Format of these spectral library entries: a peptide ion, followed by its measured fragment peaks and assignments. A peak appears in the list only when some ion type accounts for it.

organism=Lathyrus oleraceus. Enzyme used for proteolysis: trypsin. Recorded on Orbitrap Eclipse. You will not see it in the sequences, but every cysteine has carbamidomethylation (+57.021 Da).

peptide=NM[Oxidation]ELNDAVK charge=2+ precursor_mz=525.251
659.372, 999 <y6>
788.413, 827 <y7>
129.102, 599 <y1-18>
546.288, 488 <y5>
262.086, 465 <b2>
147.113, 447 <y1>
130.086, 244 <y1-17>
84.080, 239 <imm K-17>
770.402, 229 <y7-18>
317.219, 194 <y3>
493.251, 184 <parent-64^2>
436.230, 183 <y8-64^2>
198.087, 177 <b2-64>
246.181, 164 <y2>
391.130, 139 <b3>
432.245, 117 <y4>
245.059, 114 <b2-17>
468.230, 96 <y8^2>
86.096, 88 <imm L/I>
88.039, 80 <imm D>
301.115, 79 <internal NDA>
How sure: 0.99

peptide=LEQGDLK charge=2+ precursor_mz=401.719
86.096, 999 <imm L/I>
215.139, 554 <a2>
260.197, 493 <y2>
129.102, 330 <y1-18>
147.113, 325 <y1>
543.278, 320 <y5-17>
689.347, 254 <y6>
84.081, 222 <imm K-17>
560.304, 206 <y5>
432.246, 177 <y4>
542.294, 170 <y5-18>
130.086, 166 <y1-17>
243.134, 154 <b2>
84.044, 148 <imm E-18>
301.115, 146 <internal QGD>
671.336, 135 <y6-18>
240.098, 109 <internal EQ-18>
102.055, 83 <imm E>
242.186, 64 <y2-18>
101.071, 62 <imm Q>
375.224, 60 <y3>
414.199, 56 <internal QGDL>
430.158, 29 <internal EQGD>
258.109, 25 <internal EQ>
186.087, 24 <internal QG>
88.039, 19 <imm D>
How sure: 0.99

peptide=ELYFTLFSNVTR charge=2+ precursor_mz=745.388
215.139, 999 <a2>
937.510, 344 <y8>
723.380, 334 <y6>
1084.577, 279 <y9>
836.463, 206 <y7>
136.075, 167 <imm Y>
1247.642, 145 <y10>
576.311, 144 <y5>
243.134, 137 <b2>
175.119, 98 <y1>
120.081, 76 <imm F>
375.235, 47 <y3>
406.198, 43 <b3>
388.188, 41 <b3-18>
225.123, 39 <b2-18>
489.278, 32 <y4>
636.306, 28 <b5-18>
How sure: 0.99

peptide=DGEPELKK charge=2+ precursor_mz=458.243
614.387, 999 <y5>
102.055, 300 <imm E>
129.102, 246 <y1-18>
307.698, 242 <y5^2>
173.056, 210 <b2>
84.044, 207 <imm E-18>
227.103, 187 <internal EP>
340.187, 171 <internal PEL>
145.061, 167 <a2>
388.292, 145 <y3>
242.187, 135 <internal LK>
363.213, 127 <y6-18^2>
275.208, 118 <y2>
468.282, 112 <internal PELK>
302.099, 112 <b3>
84.081, 108 <imm K-17>
147.113, 94 <y1>
187.071, 88 <internal GE>
86.096, 81 <imm L/I>
284.088, 78 <b3-18>
517.335, 65 <y4>
130.086, 62 <y1-17>
274.104, 51 <a3>
298.693, 48 <y5-18^2>
449.238, 48 <parent-18^2>
400.730, 43 <y7^2>
596.377, 41 <y5-18>
159.076, 38 <internal GE-28>
88.039, 36 <a1>
199.108, 36 <internal EP-28>
725.418, 35 <y6-18>
499.324, 28 <y4-18>
743.428, 28 <y6>
257.197, 24 <y2-18>
800.449, 22 <y7>
How sure: 0.99